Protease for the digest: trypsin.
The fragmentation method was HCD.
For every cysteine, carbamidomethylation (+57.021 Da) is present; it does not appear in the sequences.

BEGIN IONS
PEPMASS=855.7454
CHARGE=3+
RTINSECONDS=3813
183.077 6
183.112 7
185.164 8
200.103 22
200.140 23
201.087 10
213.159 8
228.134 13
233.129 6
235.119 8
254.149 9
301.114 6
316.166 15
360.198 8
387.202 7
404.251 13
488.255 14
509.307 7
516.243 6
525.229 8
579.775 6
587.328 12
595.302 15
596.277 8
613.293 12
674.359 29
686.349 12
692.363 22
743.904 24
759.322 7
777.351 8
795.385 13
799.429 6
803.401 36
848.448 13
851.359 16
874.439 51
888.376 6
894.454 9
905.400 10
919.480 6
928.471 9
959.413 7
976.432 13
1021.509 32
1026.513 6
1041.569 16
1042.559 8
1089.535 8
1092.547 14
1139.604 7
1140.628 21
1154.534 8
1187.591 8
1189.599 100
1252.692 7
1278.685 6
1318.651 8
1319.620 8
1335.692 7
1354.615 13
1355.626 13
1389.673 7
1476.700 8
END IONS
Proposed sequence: AQIDNAYEALSAEPAFAESVQNAR (near certain)
Calculated monoisotopic mass: 2564.2143 Da
Precursor mass error: +0.0 ppm
Bonds covered: 16 of 23
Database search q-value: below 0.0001
Measured neutral mass: 2564.214 Da
Residues the ladder does not order: A1-Q2, I3-A6, Y7-E8, N22-R24
Identified fragments: 183.077 (b2-NH3), 200.103 (b2), 200.140 (int VQ-CO), 201.087 (int EA), 228.134 (int VQ), 301.114 (int DNA), 316.166 (int PAF), 360.198 (y3), 387.202 (int PAFA), 488.255 (y4), 516.243 (int PAFAE), 525.229 (b5-NH3), 587.328 (y5), 595.302 (y11++), 596.277 (b6-NH3), 613.293 (b6), 674.359 (y6), 759.322 (b7-NH3), 803.401 (y7), 874.439 (y8), 888.376 (b8-NH3), 905.400 (b8), 959.413 (b9-NH3), 976.432 (b9), 1021.509 (y9), 1089.535 (b10), 1092.547 (y10), 1189.599 (y11), 1318.651 (y12), 1389.673 (y13), 1476.700 (y14)